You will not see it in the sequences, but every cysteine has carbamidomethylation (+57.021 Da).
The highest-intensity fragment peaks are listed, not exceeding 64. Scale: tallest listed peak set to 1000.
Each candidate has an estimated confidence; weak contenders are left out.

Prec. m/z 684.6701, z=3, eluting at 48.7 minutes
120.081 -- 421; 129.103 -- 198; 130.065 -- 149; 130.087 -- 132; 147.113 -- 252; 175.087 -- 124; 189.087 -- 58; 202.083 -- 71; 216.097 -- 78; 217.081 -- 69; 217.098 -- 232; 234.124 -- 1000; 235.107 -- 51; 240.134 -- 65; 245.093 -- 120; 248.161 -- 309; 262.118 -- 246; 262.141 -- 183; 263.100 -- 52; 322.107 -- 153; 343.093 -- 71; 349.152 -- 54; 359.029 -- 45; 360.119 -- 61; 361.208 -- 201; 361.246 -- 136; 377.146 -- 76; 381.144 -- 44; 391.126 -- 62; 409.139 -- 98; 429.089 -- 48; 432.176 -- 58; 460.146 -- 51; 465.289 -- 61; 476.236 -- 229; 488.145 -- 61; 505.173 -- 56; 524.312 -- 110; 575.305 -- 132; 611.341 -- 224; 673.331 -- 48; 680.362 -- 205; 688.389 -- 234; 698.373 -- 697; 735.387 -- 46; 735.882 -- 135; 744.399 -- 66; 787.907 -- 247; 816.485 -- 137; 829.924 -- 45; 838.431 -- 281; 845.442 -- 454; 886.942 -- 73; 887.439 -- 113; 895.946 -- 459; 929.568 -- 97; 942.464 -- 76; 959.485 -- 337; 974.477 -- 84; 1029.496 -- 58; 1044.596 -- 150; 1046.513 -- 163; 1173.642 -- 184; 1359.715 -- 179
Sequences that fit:
* NFDTSQWEDIKLVDVDK (very high)
Mods: none
Mass error: +1.8 ppm
Matched intensity: 55%
Order taken from the database: N1-F2
Ion assignments:
120.081 -- 421 <Imm-F>; 129.103 -- 198 <y1-H2O>; 130.065 -- 149 <none>; 130.087 -- 132 <y1-NH3>; 147.113 -- 252 <y1>; 175.087 -- 124 <none>; 189.087 -- 58 <TS internal>; 202.083 -- 71 <none>; 216.097 -- 78 <SQ internal>; 217.081 -- 69 <DT internal>; 217.098 -- 232 <none>; 234.124 -- 1000 <a2>; 235.107 -- 51 <none>; 240.134 -- 65 <none>; 245.093 -- 120 <b2-NH3>; 248.161 -- 309 <none>; 262.118 -- 246 <b2>; 262.141 -- 183 <y2>; 263.100 -- 52 <none>; 322.107 -- 153 <none>; 343.093 -- 71 <none>; 349.152 -- 54 <a3>; 359.029 -- 45 <none>; 360.119 -- 61 <b3-NH3>; 361.208 -- 201 <y3>; 361.246 -- 136 <none>; 377.146 -- 76 <b3>; 381.144 -- 44 <none>; 391.126 -- 62 <none>; 409.139 -- 98 <none>; 429.089 -- 48 <none>; 432.176 -- 58 <DTSQ internal>; 460.146 -- 51 <none>; 465.289 -- 61 <y8 2+>; 476.236 -- 229 <y4>; 488.145 -- 61 <none>; 505.173 -- 56 <none>; 524.312 -- 110 <none>; 575.305 -- 132 <y5>; 611.341 -- 224 <none>; 673.331 -- 48 <none>; 680.362 -- 205 <y11 2+>; 688.389 -- 234 <y6>; 698.373 -- 697 <none>; 735.387 -- 46 <y12-H2O 2+>; 735.882 -- 135 <y12-NH3 2+>; 744.399 -- 66 <y12 2+>; 787.907 -- 247 <y13 2+>; 816.485 -- 137 <y7>; 829.924 -- 45 <y14-NH3 2+>; 838.431 -- 281 <y14 2+>; 845.442 -- 454 <none>; 886.942 -- 73 <none>; 887.439 -- 113 <y15-NH3 2+>; 895.946 -- 459 <none>; 929.568 -- 97 <y8>; 942.464 -- 76 <none>; 959.485 -- 337 <none>; 974.477 -- 84 <none>; 1029.496 -- 58 <none>; 1044.596 -- 150 <y9>; 1046.513 -- 163 <none>; 1173.642 -- 184 <y10>; 1359.715 -- 179 <y11>

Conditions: Sample species: Homo sapiens. The digest was prepared with trypsin. Ions fragmented via HCD.